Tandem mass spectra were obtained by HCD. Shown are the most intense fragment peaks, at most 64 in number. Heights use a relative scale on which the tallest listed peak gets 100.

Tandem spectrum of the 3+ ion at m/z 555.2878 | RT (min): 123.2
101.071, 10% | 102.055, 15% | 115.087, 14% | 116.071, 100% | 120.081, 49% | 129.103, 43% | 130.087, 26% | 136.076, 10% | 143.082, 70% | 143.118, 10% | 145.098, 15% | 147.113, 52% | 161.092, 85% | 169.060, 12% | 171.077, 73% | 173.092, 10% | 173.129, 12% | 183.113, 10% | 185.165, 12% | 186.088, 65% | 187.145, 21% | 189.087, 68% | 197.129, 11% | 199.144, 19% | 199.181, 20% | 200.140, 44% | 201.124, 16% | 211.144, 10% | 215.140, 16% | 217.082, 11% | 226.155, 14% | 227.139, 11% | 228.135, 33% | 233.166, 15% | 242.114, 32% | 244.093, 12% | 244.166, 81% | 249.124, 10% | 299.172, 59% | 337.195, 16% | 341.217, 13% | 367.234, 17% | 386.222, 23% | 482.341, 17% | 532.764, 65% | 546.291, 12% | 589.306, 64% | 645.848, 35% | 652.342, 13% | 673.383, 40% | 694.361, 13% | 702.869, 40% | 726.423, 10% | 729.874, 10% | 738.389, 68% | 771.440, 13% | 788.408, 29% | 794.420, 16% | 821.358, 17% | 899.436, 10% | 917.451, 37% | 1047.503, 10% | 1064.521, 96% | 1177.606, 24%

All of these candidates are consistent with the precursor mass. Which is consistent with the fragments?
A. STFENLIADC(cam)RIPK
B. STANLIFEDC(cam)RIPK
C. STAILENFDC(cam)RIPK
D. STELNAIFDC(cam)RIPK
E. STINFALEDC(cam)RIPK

Answer: B

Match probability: 0.99
Annotation: y1+ = 147.11, y2+ = 244.17, y5+ = 673.38, y5++ = 337.20, y6+ = 788.41, y7+ = 917.45, y8+ = 1064.52, y8++ = 532.76, y9+ = 1177.61, y9++ = 589.31, y10++ = 645.85, y11++ = 702.87, y12++ = 738.39, b2+ = 189.09, y1-H2O+ = 129.10, y1-NH3+ = 130.09, y2-H2O+ = 226.16, y2-NH3+ = 227.14, y7-H2O+ = 899.44, y8-NH3+ = 1047.50, y11-NH3++ = 694.36, y12-NH3++ = 729.87, b2-H2O+ = 171.08, b3-H2O+ = 242.11, a2+ = 161.09, internal TA-CO = 145.10, internal TA = 173.09, internal AN = 186.09, internal NL-CO = 200.14, internal IP = 211.14, internal NL = 228.14, internal ANL = 299.17, internal NLI = 341.22, immonium E = 102.06, immonium F = 120.08